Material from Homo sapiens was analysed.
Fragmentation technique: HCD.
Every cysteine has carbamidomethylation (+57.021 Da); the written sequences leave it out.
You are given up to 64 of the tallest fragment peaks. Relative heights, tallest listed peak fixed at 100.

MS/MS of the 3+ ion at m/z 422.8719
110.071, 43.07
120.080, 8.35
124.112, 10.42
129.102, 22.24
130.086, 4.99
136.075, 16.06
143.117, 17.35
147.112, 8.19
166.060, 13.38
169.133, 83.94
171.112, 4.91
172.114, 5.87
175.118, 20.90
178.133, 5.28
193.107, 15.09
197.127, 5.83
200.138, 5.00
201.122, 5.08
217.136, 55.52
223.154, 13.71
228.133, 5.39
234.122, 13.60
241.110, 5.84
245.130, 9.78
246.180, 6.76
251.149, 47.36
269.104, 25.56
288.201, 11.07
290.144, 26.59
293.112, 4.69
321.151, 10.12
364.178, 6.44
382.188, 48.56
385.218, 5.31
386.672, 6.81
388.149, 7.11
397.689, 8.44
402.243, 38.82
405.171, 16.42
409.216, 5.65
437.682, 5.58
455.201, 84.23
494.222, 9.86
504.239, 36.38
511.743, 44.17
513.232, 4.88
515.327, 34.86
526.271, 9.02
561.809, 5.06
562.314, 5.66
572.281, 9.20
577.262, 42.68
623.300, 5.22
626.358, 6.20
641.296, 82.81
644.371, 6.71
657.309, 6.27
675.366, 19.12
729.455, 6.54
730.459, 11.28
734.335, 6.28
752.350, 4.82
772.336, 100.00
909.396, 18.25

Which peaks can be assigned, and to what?
110.071 → imm. H
217.136 → a2
223.154 → int LH-CO
241.110 → int HM-CO
245.130 → b2
251.149 → int LH
269.104 → int HM
290.144 → y2
321.151 → y5^2
382.188 → b6^2
386.672 → y6^2
405.171 → y3
455.201 → y7^2
504.239 → y4
511.743 → y8^2
513.232 → int MLHM
577.262 → y9^2
641.296 → y5
772.336 → y6
909.396 → y7

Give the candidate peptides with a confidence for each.
1. LMLHMHVDRD	secure, 99%

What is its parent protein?
Inositol 1,4,5-trisphosphate-gated calcium channel ITPR1 (ITPR1, Q14643), residues 785 to 794; number of other genes with the same peptide: 1.

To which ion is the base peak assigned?
m/z: 772.336 | Ion: y6 | Description: the last 6 residues (MHVDRD), charge 1+

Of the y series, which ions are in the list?
y2, y3, y4, y5, y6, y7, y8 and y9.